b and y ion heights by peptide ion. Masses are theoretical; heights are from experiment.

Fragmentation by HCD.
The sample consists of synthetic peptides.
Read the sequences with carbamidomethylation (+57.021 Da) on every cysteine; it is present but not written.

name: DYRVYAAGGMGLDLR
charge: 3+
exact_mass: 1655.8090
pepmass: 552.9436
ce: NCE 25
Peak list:
175.119 12 "y(1)",
288.203 20 "y(2)",
352.692 11 "y(6) 2+",
381.202 4 "y(7) 2+",
384.687 5 "b(6) 2+",
403.230 15 "y(3)",
420.206 5 "b(7) 2+",
448.717 6 "b(8) 2+",
477.227 17 "b(9) 2+",
516.314 14 "y(4)",
534.267 7 "b(4)",
542.748 3 "b(10) 2+",
573.336 100 "y(5)",
697.330 7 "b(5)",
704.376 12 "y(6)",
761.397 13 "y(7)",
768.367 26 "b(6)",
818.419 28 "y(8)",
839.405 18 "b(7)",
889.456 7 "y(9)",
896.426 8 "b(8)",
953.448 45 "b(9)",
1084.488 3 "b(10)"

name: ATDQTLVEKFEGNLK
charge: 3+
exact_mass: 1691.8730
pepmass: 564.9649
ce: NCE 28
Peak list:
147.113 7 "y(1)",
173.092 20 "b(2)",
260.197 3 "y(2)",
288.119 2 "b(3)",
374.240 1 "y(3)",
416.178 1 "b(4)",
418.237 3 "y(7) 2+",
431.261 5 "y(4)",
482.759 4 "y(8) 2+",
517.225 1 "b(5)",
532.293 12 "y(9) 2+",
560.304 4 "y(5)",
567.295 1 "b(10) 2+",
588.835 11 "y(10) 2+",
639.359 27 "y(11) 2+",
703.388 18 "y(12) 2+",
707.372 10 "y(6)",
760.901 100 "y(13) 2+",
811.425 22 "y(14) 2+",
835.467 4 "y(7)",
964.510 10 "y(8)",
1063.578 8 "y(9)",
1176.662 3 "y(10)",
1277.710 2 "y(11)"

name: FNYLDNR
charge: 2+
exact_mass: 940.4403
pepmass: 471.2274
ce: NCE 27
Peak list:
175.119 3 "y(1)",
259.140 1 "y(4) 2+",
262.119 56 "b(2)",
289.162 45 "y(2)",
340.672 4 "y(5) 2+",
397.693 1 "y(6) 2+",
404.189 51 "y(3)",
425.182 10 "b(3)",
517.273 46 "y(4)",
538.266 1 "b(4)",
653.293 1 "b(5)",
680.336 100 "y(5)",
794.379 32 "y(6)"

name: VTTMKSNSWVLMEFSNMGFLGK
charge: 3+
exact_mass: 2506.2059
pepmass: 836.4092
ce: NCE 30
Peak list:
147.113 33 "y(1)",
201.123 42 "b(2)",
204.134 61 "y(2)",
317.218 41 "y(3)",
464.287 31 "y(4)",
518.250 34 "b(9) 2+",
521.308 40 "y(5)",
567.784 24 "b(10) 2+",
624.326 19 "b(11) 2+",
766.392 41 "y(7)",
849.413 30 "b(8)",
853.424 96 "y(8)",
1000.492 100 "y(9)",
1035.493 56 "b(9)",
1129.535 79 "y(10)",
1134.561 51 "b(10)",
1247.645 27 "b(11)",
1260.575 64 "y(11)",
1373.659 29 "y(12)"

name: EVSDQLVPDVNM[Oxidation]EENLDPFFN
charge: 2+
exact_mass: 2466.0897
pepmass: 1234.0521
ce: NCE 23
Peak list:
280.129 9 "y(2)",
427.198 2 "y(3)",
524.250 48 "y(4)",
559.236 5 "b(5)",
639.277 14 "y(5)",
672.320 43 "b(6)",
752.361 1 "y(6)",
771.388 94 "b(7)",
866.404 3 "y(7)",
983.468 2 "b(9)",
995.447 2 "y(8)",
1082.536 8 "b(10)",
1196.579 2 "b(11)",
1271.525 2 "y(10)",
1385.568 12 "y(11)",
1599.663 2 "y(13)",
1601.700 2 "b(14)",
1696.716 100 "y(14)",
1715.743 2 "b(15)",
1795.784 8 "y(15)",
1828.827 6 "b(16)",
1943.854 10 "b(17)"

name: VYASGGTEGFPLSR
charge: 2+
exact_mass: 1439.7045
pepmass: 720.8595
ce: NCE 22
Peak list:
175.119 5 "y(1)",
262.151 11 "y(2)",
263.139 86 "b(2)",
334.176 50 "b(3)",
375.235 3 "y(3)",
421.208 19 "b(4)",
453.738 1 "y(8) 2+",
472.288 100 "y(4)",
478.230 10 "b(5)",
482.248 1 "y(9) 2+",
510.759 3 "y(10) 2+",
535.251 7 "b(6)",
554.275 12 "y(11) 2+",
589.794 67 "y(12) 2+",
619.356 12 "y(5)",
636.299 8 "b(7)",
671.325 30 "y(13) 2+",
676.378 46 "y(6)",
765.341 13 "b(8)",
805.420 27 "y(7)",
822.363 5 "b(9)",
906.468 16 "y(8)",
963.489 27 "y(9)",
969.431 25 "b(10)",
1020.511 46 "y(10)",
1066.484 1 "b(11)",
1107.543 63 "y(11)",
1178.580 64 "y(12)",
1179.568 36 "b(12)",
1266.600 1 "b(13)",
1341.643 2 "y(13)"

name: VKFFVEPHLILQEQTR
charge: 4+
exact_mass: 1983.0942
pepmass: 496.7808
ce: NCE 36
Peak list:
175.119 43 "y(1)",
228.171 41 "b(2)",
276.167 58 "y(2)",
375.239 20 "b(3)",
404.225 85 "y(3)",
492.769 100 "b(8) 2+",
522.307 9 "b(4)",
533.268 93 "y(4)",
549.311 58 "b(9) 2+",
569.322 2 "y(9) 2+",
605.853 21 "b(10) 2+",
617.849 3 "y(10) 2+",
621.376 9 "b(5)",
661.326 16 "y(5)",
662.395 9 "b(11) 2+",
750.419 10 "b(6)",
774.410 9 "y(6)",
847.471 8 "b(7)",
887.495 7 "y(7)",
984.530 32 "b(8)",
1000.579 6 "y(8)",
1097.614 15 "b(9)"

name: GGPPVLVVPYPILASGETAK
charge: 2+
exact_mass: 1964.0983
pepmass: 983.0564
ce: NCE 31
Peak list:
147.113 3 "y(1)",
212.103 6 "b(3)",
218.150 1 "y(2)",
309.156 4 "b(4)",
319.198 3 "y(3)",
408.224 43 "b(5)",
448.240 1 "y(4)",
505.262 4 "y(5)",
521.308 60 "b(6)",
592.294 7 "y(6)",
620.377 54 "b(7)",
663.331 7 "y(7)",
719.445 38 "b(8)",
776.415 5 "y(8)",
816.498 1 "b(9)",
979.561 2 "b(10)",
986.552 16 "y(10)",
1149.615 3 "y(11)",
1189.698 1 "b(12)",
1246.668 100 "y(12)",
1345.736 40 "y(13)",
1444.805 21 "y(14)",
1557.889 8 "y(15)",
1656.957 1 "y(16)"

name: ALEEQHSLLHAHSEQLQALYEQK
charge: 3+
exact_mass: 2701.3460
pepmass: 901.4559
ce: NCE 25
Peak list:
147.113 48 "y(1)",
185.128 73 "b(2)",
275.171 100 "y(2)",
314.171 33 "b(3)",
404.214 50 "y(3)",
440.232 3 "y(7) 2+",
443.214 29 "b(4)",
567.277 80 "y(4)",
571.272 31 "b(5)",
579.799 27 "b(10) 2+",
615.317 43 "b(11) 2+",
680.361 38 "y(5)",
683.847 90 "b(12) 2+",
708.331 47 "b(6)",
727.363 36 "b(13) 2+",
737.370 89 "y(12) 2+",
751.398 50 "y(6)",
772.889 57 "y(13) 2+",
791.884 49 "b(14) 2+",
795.363 22 "b(7)",
841.418 67 "y(14) 2+",
855.913 77 "b(15) 2+",
879.457 49 "y(7)",
897.960 30 "y(15) 2+",
908.447 25 "b(8)",
912.455 59 "b(16) 2+",
954.502 27 "y(16) 2+",
976.485 75 "b(17) 2+",
992.541 30 "y(8)",
998.018 96 "y(17) 2+",
1012.003 74 "b(18) 2+",
1021.531 45 "b(9)",
1066.548 92 "y(18) 2+",
1068.545 83 "b(19) 2+",
1120.600 21 "y(9)",
1130.577 30 "y(19) 2+",
1150.077 34 "b(20) 2+",
1158.590 28 "b(10)",
1195.098 29 "y(20) 2+",
1214.598 64 "b(21) 2+",
1229.627 33 "b(11)",
1249.642 22 "y(10)",
1259.620 31 "y(21) 2+",
1278.628 22 "b(22) 2+",
1336.674 53 "y(11)",
1473.733 15 "y(12)",
1544.770 6 "y(13)"

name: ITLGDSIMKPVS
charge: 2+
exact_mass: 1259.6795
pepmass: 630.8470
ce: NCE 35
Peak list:
205.118 5 "y(2)",
215.139 100 "b(2)",
302.171 88 "y(3)",
328.223 1 "b(3)",
381.215 1 "y(7) 2+",
385.245 3 "b(4)",
430.266 63 "y(4)",
500.271 4 "b(5)",
561.307 30 "y(5)",
587.304 9 "b(6)",
674.391 6 "y(6)",
761.423 14 "y(7)",
876.450 7 "y(8)",
933.471 36 "y(9)",
1046.555 14 "y(10)",
1147.603 7 "y(11)"